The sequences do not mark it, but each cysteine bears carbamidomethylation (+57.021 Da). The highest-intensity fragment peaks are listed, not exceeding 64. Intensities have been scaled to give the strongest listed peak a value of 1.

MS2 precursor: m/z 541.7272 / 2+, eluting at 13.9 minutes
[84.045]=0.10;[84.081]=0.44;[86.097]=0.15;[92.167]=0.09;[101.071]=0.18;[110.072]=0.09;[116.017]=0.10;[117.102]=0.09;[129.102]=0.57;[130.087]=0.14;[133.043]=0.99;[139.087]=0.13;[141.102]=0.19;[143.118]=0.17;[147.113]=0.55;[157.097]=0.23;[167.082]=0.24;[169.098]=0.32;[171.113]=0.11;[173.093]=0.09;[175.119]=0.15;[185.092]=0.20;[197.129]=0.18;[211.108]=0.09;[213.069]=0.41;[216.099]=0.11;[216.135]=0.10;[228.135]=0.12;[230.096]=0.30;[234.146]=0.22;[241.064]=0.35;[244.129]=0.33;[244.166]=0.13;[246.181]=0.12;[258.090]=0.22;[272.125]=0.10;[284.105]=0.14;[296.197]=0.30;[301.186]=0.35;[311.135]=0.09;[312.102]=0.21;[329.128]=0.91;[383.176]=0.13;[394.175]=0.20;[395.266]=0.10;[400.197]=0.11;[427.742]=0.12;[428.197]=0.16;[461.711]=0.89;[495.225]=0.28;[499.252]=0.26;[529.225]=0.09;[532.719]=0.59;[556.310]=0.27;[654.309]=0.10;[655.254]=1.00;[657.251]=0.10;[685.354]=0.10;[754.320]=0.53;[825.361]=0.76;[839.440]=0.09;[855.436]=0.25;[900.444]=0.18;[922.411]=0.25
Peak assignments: 84.081 [immonium K-NH3], 129.102 [y1-H2O], 130.087 [y1-NH3], 133.043 [a1], 141.102 [internal PA-CO], 143.118 [internal AV-CO], 147.113 [y1], 169.098 [internal PA], 171.113 [internal AV], 216.135 [y2-H2O], 230.096 [a2], 234.146 [y2], 258.090 [b2], 329.128 [b3], 394.175 [y3], 428.197 [b4], 461.711 [y8^2], 495.225 [y4], 532.719 [precursor-H2O^2], 655.254 [y5], 754.320 [y6], 825.361 [y7], 922.411 [y8]
Ranking:
1. CPAVCTCSK [99%]
Molecular formula: C41H71N13O15S3
Theoretical neutral mass: 1081.4355 Da
Explained intensity: 59%
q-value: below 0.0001
Neutral mass: 1081.440 Da

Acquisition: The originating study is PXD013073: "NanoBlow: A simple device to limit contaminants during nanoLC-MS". The material is from Mus musculus. Sample details: material: brain tryptic digest; dose: 100 ng peptide injected. Cleavage enzyme: trypsin. Peptides were fragmented with HCD and the spectra were recorded on Q Exactive.